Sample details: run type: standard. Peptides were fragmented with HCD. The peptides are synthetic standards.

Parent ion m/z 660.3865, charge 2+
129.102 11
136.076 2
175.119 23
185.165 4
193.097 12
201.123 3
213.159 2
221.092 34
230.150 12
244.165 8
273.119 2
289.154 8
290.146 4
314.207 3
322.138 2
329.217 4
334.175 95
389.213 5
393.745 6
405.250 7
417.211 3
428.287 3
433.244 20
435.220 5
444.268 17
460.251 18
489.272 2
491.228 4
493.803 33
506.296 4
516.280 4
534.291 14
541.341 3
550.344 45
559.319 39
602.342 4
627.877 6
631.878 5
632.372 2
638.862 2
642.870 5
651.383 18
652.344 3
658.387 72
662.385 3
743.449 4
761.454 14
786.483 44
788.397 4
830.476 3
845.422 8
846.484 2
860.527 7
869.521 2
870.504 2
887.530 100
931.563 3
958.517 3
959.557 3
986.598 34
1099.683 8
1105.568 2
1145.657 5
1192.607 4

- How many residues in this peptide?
  Length: 12 residues.

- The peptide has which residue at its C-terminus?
  R (arginine).

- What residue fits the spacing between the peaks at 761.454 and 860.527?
  Measured gap 99.073 versus residue mass 99.068: a match to valine (V).

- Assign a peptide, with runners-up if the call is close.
  GYLVTKVVAVDR
How sure: confident

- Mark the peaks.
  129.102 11 unknown
136.076 2 imm Y
175.119 23 y1
185.165 4 internal-LV-CO
193.097 12 a2
201.123 3 internal-VT
213.159 2 internal-LV
221.092 34 b2
230.150 12 internal-TK
244.165 8 unknown
273.119 2 y2-NH3
289.154 8 unknown
290.146 4 y2
314.207 3 internal-LVT
322.138 2 unknown
329.217 4 internal-VTK
334.175 95 b3
389.213 5 y3
393.745 6 y7++
405.250 7 a4
417.211 3 unknown
428.287 3 internal-VTKV
433.244 20 b4
435.220 5 unknown
444.268 17 y8++
460.251 18 y4
489.272 2 unknown
491.228 4 unknown
493.803 33 y9++
506.296 4 a5
516.280 4 b5-H2O
534.291 14 b5
541.341 3 y10-H2O++
550.344 45 y10++
559.319 39 y5
602.342 4 unknown
627.877 6 unknown
631.878 5 y11++
632.372 2 unknown
638.862 2 unknown
642.870 5 unknown
651.383 18 parent-H2O++
652.344 3 unknown
658.387 72 y6
662.385 3 b6
743.449 4 b7-H2O
761.454 14 b7
786.483 44 y7
788.397 4 unknown
830.476 3 unknown
845.422 8 unknown
846.484 2 unknown
860.527 7 b8
869.521 2 y8-H2O
870.504 2 y8-NH3
887.530 100 y8
931.563 3 b9
958.517 3 unknown
959.557 3 unknown
986.598 34 y9
1099.683 8 y10
1105.568 2 unknown
1145.657 5 b11
1192.607 4 unknown
Probable second peptide in the scan: KSFLGPLSPSC[Carbamidomethyl]K, charge 2, m/z 660.85; its peaks: y4 at 491.23, y7 at 788.40, b8 at 830.48, y8 at 845.42, y10 at 1105.57, y11 at 1192.61